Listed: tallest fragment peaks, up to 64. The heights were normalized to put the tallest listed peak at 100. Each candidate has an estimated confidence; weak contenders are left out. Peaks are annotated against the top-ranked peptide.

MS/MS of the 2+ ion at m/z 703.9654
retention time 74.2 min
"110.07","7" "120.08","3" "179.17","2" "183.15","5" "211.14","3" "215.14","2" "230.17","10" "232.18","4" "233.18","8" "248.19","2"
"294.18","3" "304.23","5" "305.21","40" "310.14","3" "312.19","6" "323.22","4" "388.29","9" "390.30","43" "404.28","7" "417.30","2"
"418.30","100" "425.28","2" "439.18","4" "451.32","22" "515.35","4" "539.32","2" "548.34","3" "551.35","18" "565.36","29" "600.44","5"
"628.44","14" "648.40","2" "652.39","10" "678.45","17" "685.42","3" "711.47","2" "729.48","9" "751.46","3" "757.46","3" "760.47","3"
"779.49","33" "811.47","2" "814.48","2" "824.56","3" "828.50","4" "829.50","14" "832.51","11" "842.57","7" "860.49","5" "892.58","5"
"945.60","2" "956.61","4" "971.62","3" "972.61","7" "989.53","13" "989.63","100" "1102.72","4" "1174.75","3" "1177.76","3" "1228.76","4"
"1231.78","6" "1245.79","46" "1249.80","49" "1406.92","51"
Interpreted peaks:
  451.32 y_1 +K[TMTpro]
  565.36 y_2 +N
  678.45 y_3 +L
  779.49 y_4 +T
  892.58 y_5 +I
  989.63 y_6 +P
  418.30 b_1 +[TMTpro]-L
  515.35 b_2 +P
  628.44 b_3 +I
  729.48 b_4 +T
  842.57 b_5 +L
  956.61 b_6 +N
  548.34 y_2-NH3
  971.62 y_6-H2O
  972.61 y_6-NH3
  711.47 b_4-H2O
  824.56 b_5-H2O
  390.30 a_1
  600.44 a_3
  1406.92 precursor
  183.15 internal PI-CO
  211.14 internal PI
  215.14 internal IT
  294.18 internal PIT-H2O
  312.19 internal PIT
  425.28 internal PITL
  539.32 internal PITLN
  305.21 intact tag
Peptide candidates:
1) [TMTpro]-LPITLNK[TMTpro]	55%
2) [TMTpro]-IPLTINK[TMTpro]	40%
Precursor neutral mass: 1405.916 Da
Probably co-isolated: [TMTpro]-VFPPDEIEQVSNK[TMTpro] (3+), giving b_2 551.35, b_3 648.40, y_3 652.39, y_4 751.46, b_5 860.49, b_6 989.53

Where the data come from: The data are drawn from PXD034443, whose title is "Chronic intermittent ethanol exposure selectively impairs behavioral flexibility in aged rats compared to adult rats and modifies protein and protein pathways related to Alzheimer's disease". The sample comes from Rattus norvegicus. Recorded for this sample: material: hippocampus; time: aged (70 weeks old at start); tmt mix: ethanol gavage and water gavage rats; fraction: 24. Peptides were produced with trypsin as the protease. Mass spectrometer used: Q Exactive HF.